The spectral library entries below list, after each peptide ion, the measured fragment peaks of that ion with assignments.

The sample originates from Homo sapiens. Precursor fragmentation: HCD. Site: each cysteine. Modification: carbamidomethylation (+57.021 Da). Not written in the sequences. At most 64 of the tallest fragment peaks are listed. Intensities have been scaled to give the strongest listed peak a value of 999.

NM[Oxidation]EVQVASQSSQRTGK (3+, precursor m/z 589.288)
(101.071 151) (immonium Q)|(129.102 126) (y1-H2O)|(147.112 188) (y1)|(147.980 140)|(170.091 507)|(175.257 119)|
(181.061 448)|(188.457 151)|(193.492 122)|(198.087 121) (b2-CH4SO)|(200.140 228) (internal VQ-CO)|(204.133 129) (y2)|
(222.709 214)|(228.134 226) (internal VQ)|(251.068 285)|(262.085 570) (b2)|(275.032 133)|(305.082 124)|
(305.135 131)|(305.347 129)|(327.131 221) (b3-CH4SO)|(334.048 132)|(391.134 228) (b3)|(392.129 130)|
(401.152 128)|(405.721 126)|(428.121 136)|(437.728 132) (y8-NH3(2+))|(454.505 151)|(486.549 142)|
(489.758 360) (y9(2+))|(490.198 204) (b4)|(525.271 557) (y10(2+))|(528.270 232)|(528.752 138)|(544.261 138)|
(548.282 229)|(548.609 209)|(556.615 420)|(562.292 236)|(568.294 137)|(574.817 273)|
(629.833 335) (y12-H2O(2+))|(635.043 129)|(638.835 656) (y12(2+))|(676.392 310)|(688.367 999) (y13(2+))|(743.897 246) (y14-H2O(2+))|
(752.884 739) (y14(2+))|(753.413 398)|(763.405 730) (y7)|(783.325 127)|(891.488 152)|(978.494 517) (y9)|
(1046.302 198)|(1049.562 366)|(1093.218 135)|(1304.873 135)|(1334.070 197)|(1470.565 144)|
(1568.172 143)|(1571.389 143)|(1648.129 156)|(1757.544 135)
Confidence: near certain

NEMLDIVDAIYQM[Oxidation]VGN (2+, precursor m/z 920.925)
(120.081 227)|(129.102 76)|(133.061 113) (y1)|(136.076 345) (immonium Y)|(173.056 94) (y2-NH3)|(190.083 196) (y2)|
(201.124 74)|(244.093 252) (b2)|(247.111 95) (internal M[Oxidation]V)|(276.102 85) (internal QM[Oxidation])|(289.151 239) (y3)|(292.130 173) (internal YQ)|
(375.132 301) (b3)|(375.172 43) (internal QM[Oxidation]V)|(436.187 420) (y4)|(439.166 271) (internal YQM[Oxidation])|(488.220 205) (b4)|(510.238 60)|
(538.233 260) (internal YQM[Oxidation]V)|(546.236 138)|(552.250 42) (internal IYQM[Oxidation])|(564.245 303) (y5)|(595.256 150)|(603.244 390) (b5)|
(651.319 72)|(688.334 86) (a6)|(699.305 75) (b6-NH3)|(702.315 74)|(708.339 71)|(710.290 92) (y6-NH3)|
(716.329 443) (b6)|(727.309 999) (y6)|(738.314 107)|(768.440 246)|(776.858 206)|(798.375 158) (b7-NH3)|
(815.397 353) (b7)|(837.377 236)|(840.399 253) (y7)|(894.410 64) (y8-NH3)|(898.960 66)|(902.398 84)|
(911.423 157) (y8)|(930.433 179) (b8)|(931.492 196)|(936.454 77)|(950.459 75)|(983.460 113) (b9-H2O)|
(984.429 184) (b9-NH3)|(985.453 108)|(993.486 77)|(1001.463 449) (b9)|(1026.459 191) (y9)|(1030.566 142)|
(1032.111 78)|(1065.510 72)|(1096.534 93) (b10-H2O)|(1097.526 129) (b10-NH3)|(1114.550 405) (b10)|(1125.534 188) (y10)|
(1163.587 86)|(1164.557 100)|(1277.615 86) (b11)|(1552.713 86) (b13)
Confidence: near certain